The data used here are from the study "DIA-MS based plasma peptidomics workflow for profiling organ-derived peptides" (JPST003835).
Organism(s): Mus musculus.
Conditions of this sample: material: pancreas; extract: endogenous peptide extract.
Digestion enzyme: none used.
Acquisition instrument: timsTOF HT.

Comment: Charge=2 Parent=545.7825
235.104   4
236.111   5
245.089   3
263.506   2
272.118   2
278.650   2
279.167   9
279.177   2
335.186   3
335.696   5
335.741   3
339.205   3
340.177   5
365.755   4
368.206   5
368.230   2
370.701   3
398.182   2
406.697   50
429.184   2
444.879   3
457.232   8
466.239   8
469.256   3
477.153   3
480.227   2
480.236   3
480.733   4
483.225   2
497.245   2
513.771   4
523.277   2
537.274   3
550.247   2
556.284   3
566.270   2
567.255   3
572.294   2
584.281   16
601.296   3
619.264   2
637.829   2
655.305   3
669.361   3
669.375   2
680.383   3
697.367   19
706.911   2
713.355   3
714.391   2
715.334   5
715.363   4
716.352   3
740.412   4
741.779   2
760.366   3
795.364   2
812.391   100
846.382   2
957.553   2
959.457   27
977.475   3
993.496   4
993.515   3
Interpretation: PNRESLDFL (prob. 99%)
Chemical formula: C48H75N13O16; Calculated monoisotopic mass: 1089.5455 Da; Error: +4.6 ppm; Matched intensity: 65%; Backbone bonds with an ion: 7 of 8; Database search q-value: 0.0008; Protein match: Islet amyloid polypeptide (Iapp, P12968); Species: Mus musculus
Identified fragments:
  279.167 y2
  340.177 b6-H2O^2
  368.206 b3
  398.182 b7-NH3^2
  406.697 b7^2
  480.227 b4-NH3
  480.236 b8^2
  480.733 b8^2 iso1
  497.245 b4
  537.274 precursor-NH3^2
  556.284 a5
  566.270 b5-H2O
  567.255 b5-NH3
  584.281 b5
  697.367 b6
  795.364 b7-NH3
  812.391 b7
  959.457 b8
  993.496 y8